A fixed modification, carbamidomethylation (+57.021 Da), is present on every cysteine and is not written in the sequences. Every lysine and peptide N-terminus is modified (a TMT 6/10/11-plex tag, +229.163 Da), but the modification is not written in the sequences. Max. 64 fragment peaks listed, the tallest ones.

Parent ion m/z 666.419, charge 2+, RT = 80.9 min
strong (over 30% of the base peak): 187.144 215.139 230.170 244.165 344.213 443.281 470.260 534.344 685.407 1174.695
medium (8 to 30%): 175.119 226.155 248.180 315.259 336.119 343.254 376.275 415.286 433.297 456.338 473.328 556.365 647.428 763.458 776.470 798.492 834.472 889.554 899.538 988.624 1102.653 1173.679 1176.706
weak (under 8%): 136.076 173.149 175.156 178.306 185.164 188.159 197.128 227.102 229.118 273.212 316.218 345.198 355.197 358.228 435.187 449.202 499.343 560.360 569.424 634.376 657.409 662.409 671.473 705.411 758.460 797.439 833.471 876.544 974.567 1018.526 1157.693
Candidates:
#1 NVLELTGK - 0.99
Molecular formula: C54[13C]8H108N12[15N]2O17 | Matched intensity: 44% | Taxon: Mus musculus
Ions assigned:
- 376.275: y1 +K
- 433.297: y2 +G
- 534.344: y3 +T
- 647.428: y4 +L
- 776.470: y5 +E
- 889.554: y6 +L
- 988.624: y7 +V
- 344.213: b1 +N
- 443.281: b2 +V
- 556.365: b3 +L
- 685.407: b4 +E
- 798.492: b5 +L
- 899.538: b6 +T
- 758.460: y5-H2O
- 316.218: a1
- 415.286: a2
- 657.409: precursor-H2O++
- 230.170: tag ion

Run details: Species of origin: Mus musculus. The proteins had been digested by trypsin. Instrument and fragmentation method: Orbitrap Fusion Lumos, HCD.